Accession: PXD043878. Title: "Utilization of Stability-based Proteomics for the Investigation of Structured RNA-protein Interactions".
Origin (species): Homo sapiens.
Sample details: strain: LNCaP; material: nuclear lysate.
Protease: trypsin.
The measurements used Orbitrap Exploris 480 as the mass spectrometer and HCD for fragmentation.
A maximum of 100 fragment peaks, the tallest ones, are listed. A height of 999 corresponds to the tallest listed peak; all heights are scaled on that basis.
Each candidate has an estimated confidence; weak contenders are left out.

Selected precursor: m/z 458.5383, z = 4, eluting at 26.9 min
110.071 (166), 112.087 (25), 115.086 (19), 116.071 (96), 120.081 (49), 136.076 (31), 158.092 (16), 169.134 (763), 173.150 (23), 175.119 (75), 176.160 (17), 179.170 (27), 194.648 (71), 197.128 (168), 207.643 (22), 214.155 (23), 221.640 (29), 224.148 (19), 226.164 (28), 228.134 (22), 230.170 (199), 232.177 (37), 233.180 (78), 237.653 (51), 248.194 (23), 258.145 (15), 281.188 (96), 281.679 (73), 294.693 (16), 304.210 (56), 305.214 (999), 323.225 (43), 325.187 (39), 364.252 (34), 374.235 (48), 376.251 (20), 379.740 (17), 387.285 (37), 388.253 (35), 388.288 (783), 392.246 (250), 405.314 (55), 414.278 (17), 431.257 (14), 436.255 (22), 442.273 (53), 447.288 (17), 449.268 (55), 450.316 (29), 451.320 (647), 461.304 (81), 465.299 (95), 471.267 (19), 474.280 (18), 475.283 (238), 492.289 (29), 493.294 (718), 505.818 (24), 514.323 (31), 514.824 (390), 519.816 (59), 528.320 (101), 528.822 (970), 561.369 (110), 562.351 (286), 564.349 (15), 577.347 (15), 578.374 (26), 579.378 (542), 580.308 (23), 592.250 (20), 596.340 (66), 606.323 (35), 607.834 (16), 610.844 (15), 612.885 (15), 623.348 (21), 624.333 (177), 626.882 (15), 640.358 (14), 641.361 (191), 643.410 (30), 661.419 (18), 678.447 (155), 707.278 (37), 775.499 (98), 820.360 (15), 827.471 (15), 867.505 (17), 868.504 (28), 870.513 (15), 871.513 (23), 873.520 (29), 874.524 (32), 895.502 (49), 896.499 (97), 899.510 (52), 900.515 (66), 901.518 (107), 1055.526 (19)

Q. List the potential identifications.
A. (+304.21)-STMK(+304.21)PVQK(+304.21)
Estimated confidence: 99%

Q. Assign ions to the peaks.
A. 169.13 (internal PV-CO); 197.13 (internal PV); 226.16 (y1²⁺); 228.13 (internal VQ); 281.68 (y2-NH3²⁺); 305.21 (intact tag); 325.19 (internal PVQ); 364.25 (a1); 379.74 (y4-NH3²⁺); 388.25 (y4²⁺); 392.25 (b1); 451.32 (y1); 465.30 (a2); 475.28 (b2-H2O); 493.29 (b2); 519.82 (b4-H2O²⁺); 528.82 (b4²⁺); 561.37 (y2-H2O); 562.35 (y2-NH3); 564.35 (internal MK(+304.21)); 577.35 (b5²⁺); 579.38 (y2); 596.34 (a3); 606.32 (b3-H2O); 624.33 (b3); 626.88 (b6²⁺); 661.42 (y3-NH3); 678.45 (y3); 775.50 (y4)